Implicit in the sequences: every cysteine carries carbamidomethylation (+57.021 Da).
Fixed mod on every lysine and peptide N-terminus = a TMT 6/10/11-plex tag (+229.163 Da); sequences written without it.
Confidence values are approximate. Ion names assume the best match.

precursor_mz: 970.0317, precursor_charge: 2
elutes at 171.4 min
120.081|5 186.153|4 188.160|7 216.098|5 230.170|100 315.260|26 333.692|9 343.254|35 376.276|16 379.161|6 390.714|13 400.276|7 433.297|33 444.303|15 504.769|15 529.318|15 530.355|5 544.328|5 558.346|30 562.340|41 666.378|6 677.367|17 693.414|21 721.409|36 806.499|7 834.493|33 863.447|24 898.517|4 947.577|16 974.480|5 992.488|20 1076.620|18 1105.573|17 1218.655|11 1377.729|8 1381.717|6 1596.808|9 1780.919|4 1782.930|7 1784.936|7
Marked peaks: 376.276 (y1), 433.297 (y2), 562.340 (y3), 677.367 (y4), 863.447 (y5), 992.488 (y6), 1105.573 (y7), 1218.655 (y8), 1381.717 (y9), 1596.808 (y11), 343.254 (b1), 444.303 (b2), 558.346 (b3), 721.409 (b4), 834.493 (b5), 947.577 (b6), 1076.620 (b7), 1377.729 (b9), 544.328 (y3-H2O), 974.480 (y6-H2O), 315.260 (a1), 530.355 (a3), 693.414 (a4), 806.499 (a5), 216.098 (int(TN)), 379.161 (int(TNY)), 230.170 (intact tag)
Leading candidate: ITNYLLEWDEGK (99%)
Modifications: only the fixed ones; Calculated mass: 1938.0504 Da; Mass error: -0.8 ppm; Protein match: Fibronectin type III domain-containing protein 3B (FNDC3B, Q53EP0); Protein positions: 409-420; Taxon: Homo sapiens; Stretches of unproven order: none

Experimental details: The sample was prepared from Homo sapiens. Conditions of this sample: material: lung tissue; clinical group: never-smoker lung adenocarcinoma without EGFR or ALK alteration; extract: tryptic peptides, high-pH reversed-phase fraction, global proteome; fraction: 4. The proteins underwent trypsin digestion. MS/MS on Q Exactive, fragmentation by HCD.